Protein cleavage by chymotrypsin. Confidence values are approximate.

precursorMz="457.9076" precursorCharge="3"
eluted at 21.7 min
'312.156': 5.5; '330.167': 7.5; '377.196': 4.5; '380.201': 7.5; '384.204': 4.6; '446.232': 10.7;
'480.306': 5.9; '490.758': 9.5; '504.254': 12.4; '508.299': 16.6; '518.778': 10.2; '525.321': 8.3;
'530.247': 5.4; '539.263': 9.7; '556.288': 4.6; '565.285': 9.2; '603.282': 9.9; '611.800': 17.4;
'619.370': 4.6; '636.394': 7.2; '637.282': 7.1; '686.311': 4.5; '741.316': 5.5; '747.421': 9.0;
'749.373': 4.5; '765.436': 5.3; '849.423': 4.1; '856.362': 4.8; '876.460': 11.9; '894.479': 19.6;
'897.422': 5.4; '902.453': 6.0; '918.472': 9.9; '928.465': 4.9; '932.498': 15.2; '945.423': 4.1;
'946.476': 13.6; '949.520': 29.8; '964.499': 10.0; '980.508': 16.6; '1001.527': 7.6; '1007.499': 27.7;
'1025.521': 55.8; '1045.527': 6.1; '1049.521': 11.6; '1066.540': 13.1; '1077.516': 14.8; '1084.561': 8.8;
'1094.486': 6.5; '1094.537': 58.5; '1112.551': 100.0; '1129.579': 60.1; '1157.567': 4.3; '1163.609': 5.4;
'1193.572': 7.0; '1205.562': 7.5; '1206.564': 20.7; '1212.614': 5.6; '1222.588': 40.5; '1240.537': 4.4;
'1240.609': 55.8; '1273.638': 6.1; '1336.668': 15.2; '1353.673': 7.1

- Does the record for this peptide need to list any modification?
  No.

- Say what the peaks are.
  * 508.299 = b4
* 636.394 = b5
* 765.436 = b6
* 894.479 = b7
* 1025.521 = b8
* 1112.551 = b9
* 1240.609 = b10
* 330.167 = y3-NH3
* 619.370 = b5-NH3
* 747.421 = b6-H2O
* 876.460 = b7-H2O
* 504.254 = b8-H2O²⁺
* 1094.537 = b9-H2O
* 1222.588 = b10-H2O
* 611.800 = b10-H2O²⁺
* 480.306 = a4
* 1084.561 = a9
* 1212.614 = a10
* 380.201 = int(KNH)

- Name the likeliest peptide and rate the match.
    KKNHKEEMSQL (confidence 99%)

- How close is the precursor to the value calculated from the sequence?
  Error in ppm: +2.4 (calculated m/z 457.9065).

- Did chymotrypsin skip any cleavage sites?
  Missed cleavages: none.

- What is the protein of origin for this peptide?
  Keratin, type I cytoskeletal 9 (KRT9, P35527, Homo sapiens), residues 289 to 299.